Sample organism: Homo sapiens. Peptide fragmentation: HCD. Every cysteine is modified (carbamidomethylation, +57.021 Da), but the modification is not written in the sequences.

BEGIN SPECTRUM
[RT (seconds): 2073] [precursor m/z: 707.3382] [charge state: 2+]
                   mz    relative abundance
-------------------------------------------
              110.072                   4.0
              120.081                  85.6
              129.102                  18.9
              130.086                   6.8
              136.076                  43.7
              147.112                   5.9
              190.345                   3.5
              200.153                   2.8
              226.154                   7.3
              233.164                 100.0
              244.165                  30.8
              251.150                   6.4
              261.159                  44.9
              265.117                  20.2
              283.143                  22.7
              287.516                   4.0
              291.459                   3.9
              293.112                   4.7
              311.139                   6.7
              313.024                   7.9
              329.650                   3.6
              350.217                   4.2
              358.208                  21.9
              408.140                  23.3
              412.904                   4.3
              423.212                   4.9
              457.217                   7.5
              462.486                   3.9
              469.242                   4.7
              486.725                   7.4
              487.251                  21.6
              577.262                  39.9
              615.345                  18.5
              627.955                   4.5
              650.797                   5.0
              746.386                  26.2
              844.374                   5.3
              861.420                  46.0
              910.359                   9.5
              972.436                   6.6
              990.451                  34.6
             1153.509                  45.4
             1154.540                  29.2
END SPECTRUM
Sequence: LFYEDMKENPK (high, 99%)
Molecular formula: C64H96N14O20S; Calculated monoisotopic mass: 1412.6646 Da; Error: -1.9 ppm; Explained intensity: 86%; Bond coverage: 10 of 10; Precursor neutral mass: 1412.662 Da
Peak identities:
immonium F 120.08
y1-H2O+ 129.10
y1-NH3+ 130.09
immonium Y 136.08
y1+ 147.11
y2-H2O+ 226.15
a2+ 233.16
y2+ 244.17
b2+ 261.16
internal YE-CO 265.12
internal FY-CO 283.14
internal YE 293.11
internal FY 311.14
y3+ 358.21
internal YED 408.14
y4-H2O+ 469.24
y8-H2O++ 486.73
y4+ 487.25
y9++ 577.26
y5+ 615.35
y10++ 650.80
y6+ 746.39
y7+ 861.42
y8-H2O+ 972.44
y8+ 990.45
y9+ 1153.51